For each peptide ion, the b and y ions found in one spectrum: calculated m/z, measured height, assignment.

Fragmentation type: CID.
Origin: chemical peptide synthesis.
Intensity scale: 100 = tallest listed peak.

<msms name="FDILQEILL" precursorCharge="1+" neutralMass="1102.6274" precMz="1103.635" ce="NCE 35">
<mz>358.270 376.187 487.313 489.271 615.371 617.329 728.455 746.372 841.539 859.456 956.566 972.540</mz>
<height>1 1 3 2 4 5 8 14 14 65 1 100</height>
<annotation>"y3" "b3" "y4" "b4" "y5" "b5" "y6" "b6" "y7" "b7" "y8" "b8"</annotation>
</msms>

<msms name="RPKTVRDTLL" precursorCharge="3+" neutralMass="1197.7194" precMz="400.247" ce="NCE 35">
<mz>127.584 132.102 191.632 242.156 245.186 254.161 291.690 346.234 358.719 369.740 382.256 409.243 427.254 461.261 473.290 477.778 483.304 534.320 582.372 617.362 716.430 738.473 817.478 954.548</mz>
<height>1 7 1 1 1 3 1 1 1 1 4 1 4 1 4 4 1 100 1 1 1 1 1 1</height>
<annotation>"b2++" "y1" "b3++" "b4++" "y2" "b2" "b5++" "y3" "y6++" "b6++" "b3" "y7++" "b7++" "y4" "y8++" "b8++" "b4" "b9++" "b5" "y5" "y6" "b6" "y7" "b8"</annotation>
</msms>

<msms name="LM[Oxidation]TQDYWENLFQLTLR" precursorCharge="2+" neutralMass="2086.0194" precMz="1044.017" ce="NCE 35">
<mz>288.203 362.174 389.251 490.233 502.335 502.798 567.319 605.260 630.393 660.359 768.323 777.462 799.404 863.433 890.546 913.957 954.403 987.475 1004.589 1083.445 1133.631 1197.488 1310.572 1319.711 1457.641 1482.774 1585.699 1597.801 1698.783 1725.859 1799.831 1826.907 1912.915 1973.943</mz>
<height>1 3 35 5 44 44 1 10 61 1 10 100 1 2 34 9 15 7 82 14 89 10 29 98 17 36 16 27 19 7 5 16 3 1</height>
<annotation>"y2" "b3" "y3" "b4" "y4" "y8++" "y9++" "b5" "y5" "y10++" "b6" "y6" "y12++" "y13++" "y7" "y14++" "b7" "y15++" "y8" "b8" "y9" "b9" "b10" "y10" "b11" "y11" "b12" "y12" "b13" "y13" "b14" "y14" "b15" "y15"</annotation>
</msms>

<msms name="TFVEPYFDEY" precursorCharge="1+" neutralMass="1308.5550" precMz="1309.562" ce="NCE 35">
<mz>426.151 477.234 573.219 574.287 736.282 737.350 833.335 884.419 962.378 999.446 1061.446 1128.488 1208.515</mz>
<height>4 2 3 1 1 7 100 12 15 11 6 27 1</height>
<annotation>"y3" "b4" "y4" "b5" "y5" "b6" "y6" "b7" "y7" "b8" "y8" "b9" "y9"</annotation>
</msms>

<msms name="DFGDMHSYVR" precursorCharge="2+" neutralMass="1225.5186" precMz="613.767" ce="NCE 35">
<mz>175.119 263.103 274.187 320.124 331.174 395.645 396.695 435.151 437.251 482.719 524.283 556.253 566.192 661.342 703.250 790.282 792.382 907.409 953.346 964.431 1052.414</mz>
<height>1 6 3 5 2 1 11 10 9 41 30 100 4 36 12 6 22 4 2 22 7</height>
<annotation>"y1" "b2" "y2" "b3" "y5++" "b7++" "y6++" "b4" "y3" "y8++" "y4" "y9++" "b5" "y5" "b6" "b7" "y6" "y7" "b8" "y8" "b9"</annotation>
</msms>

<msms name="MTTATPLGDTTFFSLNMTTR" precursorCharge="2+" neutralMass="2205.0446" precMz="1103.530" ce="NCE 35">
<mz>334.143 377.214 405.180 506.228 508.255 603.281 609.303 622.298 716.365 717.340 735.382 773.386 802.393 822.414 850.919 888.413 901.443 936.962 969.482 987.485 989.461 1038.009 1090.509 1116.551 1217.598 1237.577 1318.646 1384.645 1433.673 1471.677 1490.694 1584.761 1603.778 1698.804 1700.831 1801.879 1829.845 1872.916 1930.892 1973.964</mz>
<height>1 3 1 5 4 1 1 13 2 2 10 2 1 30 52 4 20 2 34 6 6 2 2 16 13 6 17 5 12 3 28 2 5 2 100 9 2 1 1 1</height>
<annotation>"b3" "y3" "b4" "b5" "y4" "b6" "y10++" "y5" "b7" "y12++" "y6" "b8" "y14++" "y7" "y15++" "b9" "y16++" "y17++" "y8" "y18++" "b10" "y19++" "b11" "y9" "y10" "b12" "y11" "b13" "y12" "b14" "y13" "b15" "y14" "b16" "y15" "y16" "b17" "y17" "b18" "y18"</annotation>
</msms>

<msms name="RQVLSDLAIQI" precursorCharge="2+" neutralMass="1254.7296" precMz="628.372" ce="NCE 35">
<mz>260.160 285.167 350.193 373.245 384.235 406.735 442.253 444.282 497.319 498.795 557.366 562.825 584.352 672.393 699.378 759.425 812.462 872.509 883.500 971.577 996.584 1124.642</mz>
<height>30 1 1 11 4 3 36 5 14 88 3 79 4 2 4 4 16 2 72 1 100 3</height>
<annotation>"y2" "b2" "b6++" "y3" "b3" "b7++" "b8++" "y4" "b4" "b9++" "y5" "b10++" "b5" "y6" "b6" "y7" "b7" "y8" "b8" "y9" "b9" "b10"</annotation>
</msms>

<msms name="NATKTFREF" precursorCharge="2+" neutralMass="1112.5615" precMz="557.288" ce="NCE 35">
<mz>166.086 186.087 208.119 287.135 295.129 332.177 410.227 414.224 415.230 451.230 464.748 474.749 500.267 516.278 598.298 663.346 699.346 819.447 827.441 928.489 948.490 999.526</mz>
<height>1 10 1 9 1 1 8 7 2 8 55 16 19 7 28 1 100 3 40 26 1 1</height>
<annotation>"y1" "b2" "b4++" "b3" "y2" "b6++" "b7++" "y6++" "b4" "y3" "y7++" "b8++" "y8++" "b5" "y4" "b6" "y5" "b7" "y6" "y7" "b8" "y8"</annotation>
</msms>

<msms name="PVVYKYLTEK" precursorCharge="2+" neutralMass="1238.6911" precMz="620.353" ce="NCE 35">
<mz>197.128 276.155 294.181 296.197 327.179 377.203 391.226 432.255 459.260 490.287 522.292 547.300 571.826 587.355 653.350 750.419 781.445 863.503 944.509 964.550 1043.577 1093.593 1142.646</mz>
<height>19 9 2 22 3 15 4 4 11 13 46 6 21 33 44 9 32 22 75 15 100 22 6</height>
<annotation>"b2" "y2" "b5++" "b3" "y5++" "y3" "y6++" "b7++" "b4" "y4" "y8++" "b9++" "y9++" "b5" "y5" "b6" "y6" "b7" "y7" "b8" "y8" "b9" "y9"</annotation>
</msms>

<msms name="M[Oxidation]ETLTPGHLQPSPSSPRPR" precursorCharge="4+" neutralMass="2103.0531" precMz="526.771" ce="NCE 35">
<mz>175.119 175.780 263.166 266.152 272.172 277.085 295.163 327.514 350.198 370.200 378.133 398.725 407.895 428.273 442.203 442.241 453.581 472.588 490.767 491.217 498.745 504.939 525.326 538.622 554.797 562.774 576.316 592.265 609.999 611.300 611.339 611.637 612.358 643.988 653.013 654.816 679.868 689.317 699.390 703.343 708.379 746.339 756.905 796.442 807.429 838.901 863.971 883.398 883.474 914.495 916.952 965.478 980.527 996.482 1108.586 1124.541 1221.593 1221.670 1308.625</mz>
<height>1 1 1 1 1 21 1 1 1 1 8 2 2 1 4 4 17 4 26 13 18 88 1 52 6 2 28 4 100 12 12 6 1 1 10 1 2 1 1 1 2 1 13 1 5 1 1 1 1 1 1 1 1 1 1 1 1 1 1</height>
<annotation>"y1" "y4+++" "y4++" "y7+++" "y2" "b2" "y8+++" "y9+++" "y6++" "y10+++" "b3" "y7++" "y11+++" "y3" "b8++" "y8++" "y12+++" "y13+++" "y9++" "b4" "b9++" "y14+++" "y4" "y15+++" "y10++" "b10++" "y16+++" "b5" "y17+++" "b11++" "y11++" "b17+++" "y5" "b18+++" "y18+++" "b12++" "y12++" "b6" "y6" "b13++" "y13++" "b7" "y14++" "y7" "y15++" "b16++" "y16++" "b8" "y8" "y17++" "b17++" "b18++" "y9" "b9" "y10" "b10" "b11" "y11" "b12"</annotation>
</msms>